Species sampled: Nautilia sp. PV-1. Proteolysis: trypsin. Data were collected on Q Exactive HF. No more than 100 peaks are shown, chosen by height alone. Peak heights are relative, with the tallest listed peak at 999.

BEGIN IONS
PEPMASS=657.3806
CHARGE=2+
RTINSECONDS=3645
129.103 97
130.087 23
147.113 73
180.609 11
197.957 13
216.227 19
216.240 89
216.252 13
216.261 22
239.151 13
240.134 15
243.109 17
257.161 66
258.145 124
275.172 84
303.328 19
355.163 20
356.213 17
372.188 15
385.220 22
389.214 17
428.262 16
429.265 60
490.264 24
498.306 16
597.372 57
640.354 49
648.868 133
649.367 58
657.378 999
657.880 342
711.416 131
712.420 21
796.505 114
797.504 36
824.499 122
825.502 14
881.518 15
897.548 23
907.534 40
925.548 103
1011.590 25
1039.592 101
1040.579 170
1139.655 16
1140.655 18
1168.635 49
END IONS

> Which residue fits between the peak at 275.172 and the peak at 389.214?
The residue mass of asparagine (N) is 114.043, which matches the gap of 114.042.

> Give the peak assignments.
275.172 y2 +KQ | 389.214 y3 +N | 490.264 y4 +T | 385.220 b3 +RVE | 498.306 b4 +I | 597.372 b5 +V | 711.416 b6 +N | 356.213 b6++ | 824.499 b7 +I | 925.548 b8 +T | 1039.592 b9 +N | 257.161 y2-H2O | 258.145 y2-NH3 | 372.188 y3-NH3 | 1040.579 y9-H2O | 1139.655 y10-H2O | 239.151 b2-NH3 | 907.534 b8-H2O | 796.505 a7 | 897.548 a8 | 1011.590 a9 | 648.868 p-NH3++ | 657.378 p++ | 649.367 p-NH3++ iso1 | 657.880 p++ iso1 | 712.420 b6 iso1 | 797.504 a7 iso1 | 825.502 b7 iso1 | 1140.655 y10-H2O iso1

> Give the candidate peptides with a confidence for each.
RVEIVNITNKQ
Chance of being right: 99%
Other contenders: -

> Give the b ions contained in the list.
b3, b4, b5, b6, b7, b8 and b9.

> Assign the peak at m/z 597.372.
m/z: 597.372 | Ion: b5 | Description: the first 5 residues (RVEIV), charge 1+

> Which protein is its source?
Major outer membrane protein (NAMH_1356, B9L5W1, Nautilia profundicola), residues 199 to 209.